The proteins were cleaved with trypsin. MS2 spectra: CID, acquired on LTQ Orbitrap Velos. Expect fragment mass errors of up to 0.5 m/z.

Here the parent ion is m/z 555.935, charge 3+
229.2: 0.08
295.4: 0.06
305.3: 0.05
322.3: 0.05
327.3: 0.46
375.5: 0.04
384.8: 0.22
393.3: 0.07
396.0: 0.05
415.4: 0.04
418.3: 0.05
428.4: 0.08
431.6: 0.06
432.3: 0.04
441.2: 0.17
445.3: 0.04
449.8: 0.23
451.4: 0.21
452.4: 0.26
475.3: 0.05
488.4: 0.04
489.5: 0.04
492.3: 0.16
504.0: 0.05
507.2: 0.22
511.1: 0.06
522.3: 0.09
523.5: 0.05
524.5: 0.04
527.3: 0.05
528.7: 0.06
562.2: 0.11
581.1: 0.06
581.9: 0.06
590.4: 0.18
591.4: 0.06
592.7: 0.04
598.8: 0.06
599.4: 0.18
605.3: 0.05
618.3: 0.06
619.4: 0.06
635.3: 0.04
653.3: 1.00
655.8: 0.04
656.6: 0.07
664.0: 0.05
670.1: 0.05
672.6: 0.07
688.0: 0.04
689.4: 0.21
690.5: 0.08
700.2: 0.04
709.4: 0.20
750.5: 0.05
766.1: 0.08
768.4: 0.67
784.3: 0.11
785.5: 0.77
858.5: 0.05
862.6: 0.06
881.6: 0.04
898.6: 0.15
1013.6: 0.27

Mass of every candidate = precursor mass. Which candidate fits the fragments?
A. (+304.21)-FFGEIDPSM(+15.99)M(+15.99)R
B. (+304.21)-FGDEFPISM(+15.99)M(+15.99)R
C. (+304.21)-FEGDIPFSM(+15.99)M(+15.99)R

A = (+304.21)-FFGEIDPSM(+15.99)M(+15.99)R. Matched b and y ions by option: 13 for A, 3 for B and 3 for C.

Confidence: 99%
Interpreted peaks: [(653.3, "y5"), (785.5, "b4"), (768.4, "y6"), (327.3, "y5^2+"), (1013.6, "b6"), (452.4, "b1"), (449.8, "b5^2+"), (507.2, "b6^2+"), (384.8, "y6^2+"), (590.4, "b8-H2O^2+"), (599.4, "b2 or b8^2+"), (441.2, "y7^2+"), (898.6, "b5"), (656.6, "b3"), (322.3, "y2")]